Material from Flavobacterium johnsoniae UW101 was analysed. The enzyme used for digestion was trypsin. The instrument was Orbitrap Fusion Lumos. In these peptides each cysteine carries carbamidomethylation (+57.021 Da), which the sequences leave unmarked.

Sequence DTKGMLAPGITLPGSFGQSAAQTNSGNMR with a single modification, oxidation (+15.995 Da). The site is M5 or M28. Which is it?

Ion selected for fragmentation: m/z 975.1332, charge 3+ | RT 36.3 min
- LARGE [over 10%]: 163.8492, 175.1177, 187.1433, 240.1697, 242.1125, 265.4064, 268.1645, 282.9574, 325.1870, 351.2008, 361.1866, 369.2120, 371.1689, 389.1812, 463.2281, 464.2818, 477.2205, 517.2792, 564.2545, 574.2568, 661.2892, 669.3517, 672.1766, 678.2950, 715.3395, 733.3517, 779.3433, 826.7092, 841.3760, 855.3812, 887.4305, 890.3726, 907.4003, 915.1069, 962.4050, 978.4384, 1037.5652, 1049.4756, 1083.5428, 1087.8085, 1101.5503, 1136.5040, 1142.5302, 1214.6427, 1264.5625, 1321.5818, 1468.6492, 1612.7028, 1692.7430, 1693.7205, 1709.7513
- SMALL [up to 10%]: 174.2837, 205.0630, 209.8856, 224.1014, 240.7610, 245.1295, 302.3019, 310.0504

M5 fits b7 at 733.3517, y9 at 978.4384 and y11 at 1136.5040; the alternative, M28, fails to. The modification lies on M5, hence DTKGM(+15.99)LAPGITLPGSFGQSAAQTNSGNMR.

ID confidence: confident
Peak identities:
175.1177: y1
477.2205: y4
564.2545: y5
678.2950: y6
779.3433: y7
907.4003: y8
978.4384: y9
1049.4756: y10
1136.5040: y11
1264.5625: y12
1321.5818: y13
661.2892: y13^2
1468.6492: y14
1612.7028: y16
1709.7513: y17
855.3812: y17^2
733.3517: b7
887.4305: b9
1101.5503: b11
1214.6427: b12
890.3726: y8-NH3
1692.7430: y17-NH3
669.3517: b7-CH4SO
715.3395: b7-H2O
1083.5428: b11-H2O
205.0630: internal GM(+15.99)
224.1014: internal PGS-H2O
242.1125: internal PGS
268.1645: internal PGI
369.2120: internal PGIT
389.1812: internal GM(+15.99)LA
574.2568: internal PGSFGQ